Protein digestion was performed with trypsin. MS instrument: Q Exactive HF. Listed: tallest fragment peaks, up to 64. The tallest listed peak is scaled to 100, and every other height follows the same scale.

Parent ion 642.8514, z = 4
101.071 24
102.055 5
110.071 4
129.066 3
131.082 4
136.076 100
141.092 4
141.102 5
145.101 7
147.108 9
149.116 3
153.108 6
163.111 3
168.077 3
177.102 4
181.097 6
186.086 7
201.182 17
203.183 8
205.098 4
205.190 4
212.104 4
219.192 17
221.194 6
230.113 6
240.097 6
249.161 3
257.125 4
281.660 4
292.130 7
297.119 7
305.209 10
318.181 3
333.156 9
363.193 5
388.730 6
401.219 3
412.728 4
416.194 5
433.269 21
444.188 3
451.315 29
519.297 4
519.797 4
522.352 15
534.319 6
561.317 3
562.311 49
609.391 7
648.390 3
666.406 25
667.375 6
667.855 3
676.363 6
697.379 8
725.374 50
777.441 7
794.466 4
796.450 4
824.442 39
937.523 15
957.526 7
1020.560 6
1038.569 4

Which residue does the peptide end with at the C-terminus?
K = lysine.

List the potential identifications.
[iTRAQ8plex]-QEYVLTQQGFIYQGSAK[iTRAQ8plex]
Match probability: 99%
Next best: -

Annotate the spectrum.
Q immonium at 101.071; E immonium at 102.055; Y immonium at 136.076; int(GF-CO) at 177.102; int(QG) at 186.086; int(GF) at 205.098; int(TQ-H2O) at 212.104; int(TQ) at 230.113; int(QQ) at 257.125; int(YQ) at 292.130; tag ion at 305.209; int(GFI) at 318.181; int(QGF) at 333.156; y5-H2O++ at 388.730; b1 at 433.269; y1 at 451.315; y2 at 522.352; a2 at 534.319; b2 at 562.311; y4-H2O at 648.390; y4 at 666.406; a3 at 697.379; b3 at 725.374; y5-NH3 at 777.441; y5 at 794.466; a4 at 796.450; b4 at 824.442; b5 at 937.523; y6 at 957.526; b6-H2O at 1020.560; b6 at 1038.569

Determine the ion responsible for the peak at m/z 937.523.
Peak m/z 937.523 -> b5: the first 5 residues (QEYVL), charge 1+.